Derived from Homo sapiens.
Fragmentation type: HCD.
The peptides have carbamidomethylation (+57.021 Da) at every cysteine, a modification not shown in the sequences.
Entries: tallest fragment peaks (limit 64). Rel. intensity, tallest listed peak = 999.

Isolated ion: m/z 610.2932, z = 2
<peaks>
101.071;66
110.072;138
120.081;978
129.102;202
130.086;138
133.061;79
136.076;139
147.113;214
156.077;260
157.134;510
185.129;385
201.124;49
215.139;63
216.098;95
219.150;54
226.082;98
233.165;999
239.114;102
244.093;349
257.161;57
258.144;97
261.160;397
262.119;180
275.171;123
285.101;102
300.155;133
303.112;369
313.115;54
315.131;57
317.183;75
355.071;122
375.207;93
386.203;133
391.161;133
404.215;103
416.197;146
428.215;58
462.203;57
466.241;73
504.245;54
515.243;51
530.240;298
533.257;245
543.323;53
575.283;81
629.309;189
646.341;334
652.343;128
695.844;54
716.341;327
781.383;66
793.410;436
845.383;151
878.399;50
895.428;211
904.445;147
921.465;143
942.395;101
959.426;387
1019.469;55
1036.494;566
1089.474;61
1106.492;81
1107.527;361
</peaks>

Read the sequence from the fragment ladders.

Precursor record: m/z 610.2932 | charge 2+ | neutral mass 1218.572 Da.

Reading from the C-terminal end, the y series starts at water plus a proton (19.018):
y1 156.077: +137.059 = H
y2 303.112: +147.035 = M(+15.99)
y3 416.197: +113.085 = L/I
y4 530.240: +114.043 = N
y5 629.309: +99.069 = V
y6 716.341: +87.032 = S
y7 845.383: +129.042 = E
y8 959.426: +114.043 = N
y9 1106.492: +147.066 = F
MH+ minus the last y ion: 113.09 = L/I

Reading the b ions from the N-terminus, with a proton (1.007) as the start:
b2 261.160: +260.153 = a mass that would fit F + L/I
b3 375.207: +114.047 = N
b4 504.245: +129.038 = E

The peptide in the match is IFNESVNIM(+15.99)H, at 1218.570 Da by calculation. The masses do not tell L from I, so that choice is not read from the ladders.

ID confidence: 99%
What each peak is:
immonium H: 110.072
immonium F: 120.081
y1: 156.077
internal-NE-CO: 216.098
internal-NE-H2O: 226.082
a2: 233.165
y2-CH4SO: 239.114
internal-NE: 244.093
b2: 261.160
internal-FN: 262.119
y2-H2O: 285.101
y2: 303.112
b3: 375.207
internal-FNE: 391.161
y3: 416.197
y4-CH4SO: 466.241
b4: 504.245
y4: 530.240
y5: 629.309
y6-CH4SO: 652.343
y6: 716.341
y7-CH4SO: 781.383
y7: 845.383
y8-CH4SO: 895.428
y8-NH3: 942.395
y8: 959.426
y9-NH3: 1089.474
y9: 1106.492